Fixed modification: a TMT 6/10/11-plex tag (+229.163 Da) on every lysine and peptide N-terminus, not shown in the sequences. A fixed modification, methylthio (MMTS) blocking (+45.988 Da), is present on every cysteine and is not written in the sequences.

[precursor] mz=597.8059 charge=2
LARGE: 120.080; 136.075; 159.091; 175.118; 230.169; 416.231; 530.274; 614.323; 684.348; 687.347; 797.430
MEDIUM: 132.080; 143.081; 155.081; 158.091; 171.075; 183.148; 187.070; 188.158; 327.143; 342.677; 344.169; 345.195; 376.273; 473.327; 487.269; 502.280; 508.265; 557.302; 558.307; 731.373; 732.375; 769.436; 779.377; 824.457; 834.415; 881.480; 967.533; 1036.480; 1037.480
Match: ADAAEFWR [99%]
Monoisotopic mass: 1193.6032 Da
Precursor error: -5.0 ppm
Intensity explained: 46%
Bonds covered: 6 of 7
Marked peaks: {"y1": 175.12, "y3": 508.27, "y6": 779.38, "b2": 416.23, "b3": 487.27, "b4": 558.31, "b5": 687.35, "b6": 834.42, "y1-17": 158.09, "y2-17": 344.17, "imm. F": 120.08, "imm. W": 159.09, "intact tag": 230.17}

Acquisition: The study's record names Mus musculus and Rattus norvegicus. The peptides result from digestion with trypsin. Tandem mass spectra were obtained on Q Exactive HF.